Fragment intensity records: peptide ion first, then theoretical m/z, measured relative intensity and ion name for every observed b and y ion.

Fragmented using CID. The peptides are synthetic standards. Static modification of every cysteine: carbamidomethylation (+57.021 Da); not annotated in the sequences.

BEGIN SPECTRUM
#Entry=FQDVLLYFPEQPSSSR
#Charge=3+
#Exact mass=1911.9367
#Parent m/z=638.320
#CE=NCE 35
m/e,Abundance,label
262.151,1,y2
267.138,6,y5^2
276.134,3,b2
331.167,2,y6^2
349.183,1,y3
391.161,3,b3
436.215,6,y4
444.215,84,y8^2
490.230,7,b4
517.749,100,y9^2
533.268,45,y5
599.280,27,y10^2
603.314,18,b5
655.822,13,y11^2
661.326,8,y6
712.364,9,y12^2
716.398,20,b6
761.899,2,y13^2
790.369,7,y7
879.461,57,b7
887.422,37,y8
1026.530,26,b8
1034.490,4,y9
1123.582,1,b9
1197.553,1,y10
1252.625,2,b10
1380.683,3,b11
END SPECTRUM

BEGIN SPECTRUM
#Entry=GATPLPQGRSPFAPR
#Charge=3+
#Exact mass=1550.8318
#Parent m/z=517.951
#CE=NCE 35
m/e,Abundance,label
172.108,1,y3^2
175.119,1,y1
230.114,9,b3
272.172,1,y2
294.169,13,y5^2
327.166,1,b4
337.685,1,y6^2
343.209,1,y3
415.735,1,y7^2
439.746,1,b9^2
440.250,3,b5
444.246,3,y8^2
483.262,2,b10^2
490.277,4,y4
531.788,1,b11^2
537.303,1,b6
556.802,40,y10^2
587.330,4,y5
605.322,1,b12^2
613.344,31,y11^2
661.870,100,y12^2
665.362,1,b7
674.362,2,y6
689.367,2,b14^2
712.394,9,y13^2
722.383,1,b8
747.912,1,y14^2
830.463,1,y7
878.484,1,b9
887.485,1,y8
965.516,1,b10
END SPECTRUM

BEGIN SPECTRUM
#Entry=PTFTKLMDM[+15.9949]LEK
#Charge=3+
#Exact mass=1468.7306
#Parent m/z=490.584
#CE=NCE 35
m/e,Abundance,label
147.113,2,y1
199.108,9,b2
268.641,1,y4^2
276.155,1,y2
288.163,1,b5^2
326.155,1,y5^2
344.705,5,b6^2
346.176,2,b3
389.239,1,y3
391.675,2,y6^2
410.225,2,b7^2
447.224,4,b4
448.217,7,y7^2
467.739,13,b8^2
512.264,7,y8^2
536.275,21,y4
541.256,3,b9^2
562.788,54,y9^2
575.319,7,b5
597.799,4,b10^2
636.322,100,y10^2
651.302,10,y5
662.320,5,b11^2
686.846,75,y11^2
688.403,3,b6
782.342,9,y6
819.443,1,b7
895.426,5,y7
934.470,1,b8
1023.521,1,y8
1081.506,1,b9
1124.569,1,y9
1194.590,1,b10
END SPECTRUM

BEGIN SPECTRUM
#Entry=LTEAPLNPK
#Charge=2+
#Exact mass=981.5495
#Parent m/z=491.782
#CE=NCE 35
m/e,Abundance,label
147.113,1,y1
215.139,38,b2
244.166,12,y2
284.676,9,y5^2
320.195,1,y6^2
344.182,8,b3
358.208,4,y3
384.716,6,y7^2
415.219,28,b4
435.240,17,y8^2
471.293,2,y4
512.271,1,b5
568.345,72,y5
625.356,2,b6
639.382,40,y6
739.398,8,b7
768.425,100,y7
836.451,1,b8
869.473,7,y8
END SPECTRUM

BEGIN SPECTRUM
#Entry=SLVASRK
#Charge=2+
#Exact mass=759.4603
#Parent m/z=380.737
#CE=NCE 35
m/e,Abundance,label
147.113,2,y1
201.123,49,b2
231.145,1,y4^2
280.679,70,y5^2
300.192,16,b3
303.214,2,y2
307.685,1,b6^2
337.221,9,y6^2
390.246,17,y3
458.261,1,b5
461.283,78,y4
560.352,100,y5
614.362,7,b6
673.436,1,y6
END SPECTRUM

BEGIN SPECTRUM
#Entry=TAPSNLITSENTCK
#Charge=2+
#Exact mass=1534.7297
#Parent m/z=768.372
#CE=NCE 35
m/e,Abundance,label
270.145,1,b3
307.143,1,y2
357.177,1,b4
408.191,1,y3
471.220,1,b5
476.724,1,y8^2
522.234,2,y4
533.266,1,y9^2
584.304,2,b6
590.287,1,y10^2
633.803,1,y11^2
651.277,2,y5
682.330,100,y12^2
697.388,3,b7
717.848,1,y13^2
738.309,5,y6
798.436,1,b8
839.356,12,y7
885.468,1,b9
952.440,9,y8
1014.510,1,b10
1065.525,2,y9
1128.553,1,b11
1179.567,1,y10
1229.601,1,b12
1266.599,1,y11
1363.652,2,y12
1389.631,1,b13
END SPECTRUM

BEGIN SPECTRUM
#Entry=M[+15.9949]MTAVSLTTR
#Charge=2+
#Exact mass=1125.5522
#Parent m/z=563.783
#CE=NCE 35
m/e,Abundance,label
175.119,2,y1
276.167,7,y2
279.083,61,b2
374.222,3,y7^2
377.214,29,y3
380.131,28,b3
424.745,1,y8^2
451.168,18,b4
490.266,24,y9^2
490.298,24,y4
550.236,43,b5
577.330,100,y5
637.268,6,b6
676.399,45,y6
747.436,62,y7
750.352,7,b7
848.484,95,y8
851.400,4,b8
952.448,1,b9
979.524,5,y9
END SPECTRUM

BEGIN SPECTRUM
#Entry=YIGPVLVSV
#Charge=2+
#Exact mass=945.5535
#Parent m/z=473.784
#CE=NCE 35
m/e,Abundance,label
205.118,52,y2
277.155,5,b2
304.187,36,y3
334.176,5,b3
417.271,66,y4
431.229,7,b4
516.339,1,y5
530.297,42,b5
643.381,67,b6
670.413,6,y7
742.450,100,b7
783.497,1,y8
829.482,48,b8
END SPECTRUM

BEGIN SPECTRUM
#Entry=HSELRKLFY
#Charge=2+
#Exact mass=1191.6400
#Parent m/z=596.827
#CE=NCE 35
m/e,Abundance,label
182.081,6,y1
225.098,6,b2
312.167,1,b5^2
329.150,6,y2
354.141,1,b3
363.719,1,y5^2
376.214,1,b6^2
420.261,2,y6^2
432.756,22,b7^2
442.234,4,y3
467.225,4,b4
506.290,100,b8^2
528.298,11,y8^2
570.329,23,y4
623.326,1,b5
726.430,2,y5
751.421,4,b6
839.514,5,y6
864.505,13,b7
968.556,10,y7
1011.573,13,b8
1055.588,12,y8
END SPECTRUM

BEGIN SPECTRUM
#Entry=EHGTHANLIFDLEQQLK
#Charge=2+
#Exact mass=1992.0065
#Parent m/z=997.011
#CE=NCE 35
m/e,Abundance,label
324.130,2,b3
388.255,9,y3
425.178,4,b4
487.246,2,b9^2
516.314,25,y4
560.780,1,b10^2
562.237,7,b5
567.314,1,y9^2
618.294,2,b11^2
633.274,17,b6
645.357,20,y5
716.396,1,y12^2
739.357,4,b13^2
747.317,8,b7
758.441,98,y6
784.925,19,y13^2
803.386,9,b14^2
835.449,9,y14^2
860.401,30,b8
863.960,100,y15^2
867.416,36,b15^2
873.468,45,y7
923.958,40,b16^2
932.489,91,y16^2
973.485,44,b9
1020.536,91,y8
1120.553,22,b10
1133.620,58,y9
1235.580,41,b11
1246.704,27,y10
1348.664,11,b12
1360.747,57,y11
1431.784,50,y12
1477.707,20,b13
1568.843,21,y13
1605.766,7,b14
1669.891,4,y14
1726.912,13,y15
1733.824,3,b15
1846.908,1,b16
END SPECTRUM